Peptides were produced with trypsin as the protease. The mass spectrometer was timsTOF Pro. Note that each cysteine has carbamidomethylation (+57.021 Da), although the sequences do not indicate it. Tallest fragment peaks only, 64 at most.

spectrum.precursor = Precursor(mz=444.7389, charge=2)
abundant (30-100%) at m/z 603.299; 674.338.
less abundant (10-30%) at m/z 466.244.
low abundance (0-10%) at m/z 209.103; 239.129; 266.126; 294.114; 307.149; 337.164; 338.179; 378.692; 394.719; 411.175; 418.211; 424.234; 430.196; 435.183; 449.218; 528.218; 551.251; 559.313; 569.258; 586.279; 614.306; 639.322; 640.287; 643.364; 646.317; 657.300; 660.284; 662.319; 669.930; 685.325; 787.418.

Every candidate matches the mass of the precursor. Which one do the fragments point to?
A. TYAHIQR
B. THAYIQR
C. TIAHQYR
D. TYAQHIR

C. b and y ions matched in the spectrum: 1 for A, 1 for B, 5 for C and 1 for D.

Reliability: near certain
Fragment ions:
338.179: y2
466.244: y3
603.299: y4
674.338: y5
787.418: y6
449.218: y3-NH3
586.279: y4-NH3
657.300: y5-NH3
209.103: int. AH
266.126: int. HQ
337.164: int. AHQ